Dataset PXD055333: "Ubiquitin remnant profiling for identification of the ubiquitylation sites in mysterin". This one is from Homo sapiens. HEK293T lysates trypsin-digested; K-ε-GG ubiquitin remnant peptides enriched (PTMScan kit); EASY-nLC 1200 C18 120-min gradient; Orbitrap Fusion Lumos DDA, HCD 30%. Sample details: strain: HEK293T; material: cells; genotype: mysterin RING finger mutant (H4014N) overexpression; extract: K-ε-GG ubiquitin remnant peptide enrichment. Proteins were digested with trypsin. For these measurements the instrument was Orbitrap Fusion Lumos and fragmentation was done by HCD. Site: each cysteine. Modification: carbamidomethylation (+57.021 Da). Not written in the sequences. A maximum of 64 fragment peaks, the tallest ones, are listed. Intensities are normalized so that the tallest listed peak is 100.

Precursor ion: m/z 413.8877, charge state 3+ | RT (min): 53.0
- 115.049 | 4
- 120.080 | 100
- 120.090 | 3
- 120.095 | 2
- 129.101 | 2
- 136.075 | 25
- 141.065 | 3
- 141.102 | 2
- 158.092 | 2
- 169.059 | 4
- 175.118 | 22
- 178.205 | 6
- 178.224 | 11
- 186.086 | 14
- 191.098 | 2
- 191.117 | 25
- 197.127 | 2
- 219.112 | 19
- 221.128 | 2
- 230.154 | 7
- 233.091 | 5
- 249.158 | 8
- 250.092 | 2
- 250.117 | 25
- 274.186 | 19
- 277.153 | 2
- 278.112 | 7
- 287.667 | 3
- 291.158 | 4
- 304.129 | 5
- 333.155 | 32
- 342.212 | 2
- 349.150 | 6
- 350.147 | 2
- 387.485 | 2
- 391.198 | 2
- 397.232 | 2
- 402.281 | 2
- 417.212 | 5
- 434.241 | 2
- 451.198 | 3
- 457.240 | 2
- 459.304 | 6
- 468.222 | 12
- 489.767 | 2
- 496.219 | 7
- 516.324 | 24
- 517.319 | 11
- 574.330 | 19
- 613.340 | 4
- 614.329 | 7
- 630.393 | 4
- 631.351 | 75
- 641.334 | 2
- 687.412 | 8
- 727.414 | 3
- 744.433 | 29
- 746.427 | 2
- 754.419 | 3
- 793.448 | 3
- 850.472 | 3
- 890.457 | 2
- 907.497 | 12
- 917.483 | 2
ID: FANYIDK[GG]VR
How sure: high
Other candidates: none close
Mods: a diglycine remnant of ubiquitin on K7
Chemical formula: C56H86N16O16
Intensity explained: 76%
Bonds covered: 7 of 8
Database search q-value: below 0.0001
From protein: Vimentin (VIM, P08670)
Protein positions: 114-122
Precursor neutral mass: 1238.641 Da
Ion assignments: F immonium at 120.080, y_4+ at 631.351, b_3+ at 333.155, y_5+ at 744.433, int NY-CO at 250.117, Y immonium at 136.075, a_2+ at 191.117, y_3+ at 516.324, y_1+ at 175.118, b_2+ at 219.112, y_2+ at 274.186, int AN at 186.086, y_6+ at 907.497, a_4+ at 468.222, int YI-CO at 249.158, b_4+ at 496.219, int NY at 278.112, y_4-NH3+ at 614.329, int ANY at 349.150, y_4-H2O+ at 613.340, y_5-NH3+ at 727.414, int NYI at 391.198, int DK[GG]V at 457.240, int YI at 277.153, y_1-NH3+ at 158.092, int K[GG]V at 342.212